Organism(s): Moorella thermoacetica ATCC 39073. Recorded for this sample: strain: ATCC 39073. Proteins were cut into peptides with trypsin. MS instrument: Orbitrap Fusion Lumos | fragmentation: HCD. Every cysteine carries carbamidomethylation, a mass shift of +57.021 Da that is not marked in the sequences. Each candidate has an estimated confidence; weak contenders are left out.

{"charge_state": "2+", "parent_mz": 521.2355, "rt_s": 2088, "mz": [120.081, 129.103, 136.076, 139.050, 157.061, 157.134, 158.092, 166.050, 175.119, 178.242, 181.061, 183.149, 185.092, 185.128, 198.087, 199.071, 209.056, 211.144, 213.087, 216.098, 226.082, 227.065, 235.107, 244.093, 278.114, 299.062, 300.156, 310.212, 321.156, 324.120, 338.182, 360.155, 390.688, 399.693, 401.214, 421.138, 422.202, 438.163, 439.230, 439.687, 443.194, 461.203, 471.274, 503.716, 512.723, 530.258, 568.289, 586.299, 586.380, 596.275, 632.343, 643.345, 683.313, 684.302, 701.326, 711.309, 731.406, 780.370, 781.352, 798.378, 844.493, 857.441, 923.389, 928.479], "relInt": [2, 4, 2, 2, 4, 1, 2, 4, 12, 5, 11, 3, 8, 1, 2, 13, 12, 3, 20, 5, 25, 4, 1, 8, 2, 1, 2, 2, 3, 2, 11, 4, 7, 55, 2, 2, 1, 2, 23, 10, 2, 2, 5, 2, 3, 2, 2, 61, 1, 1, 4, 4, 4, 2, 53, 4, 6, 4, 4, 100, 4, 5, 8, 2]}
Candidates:
- ENPDFTYR, 99%
PTMs: none; Elemental formula: C46H64N12O16; Mass error: +0.1 ppm; Cleavages seen: 6 of 7
Interpreted peaks:
mz,ion
120.081,F immonium
136.076,Y immonium
158.092,y1-NH3
175.119,y1
185.092,int PD-CO
213.087,int PD
216.098,a2
226.082,b2-H2O
227.065,b2-NH3
244.093,b2
321.156,y2-NH3
324.120,b3-NH3
338.182,y2
360.155,int PDF
390.688,y6-H2O^2+
399.693,y6^2+
422.202,y3-NH3
438.163,b4-H2O
439.230,y3
461.203,int PDFT
512.723,parent-NH3^2+
568.289,y4-H2O
586.299,y4
683.313,y5-H2O
684.302,y5-NH3
701.326,y5
780.370,y6-H2O
781.352,y6-NH3
798.378,y6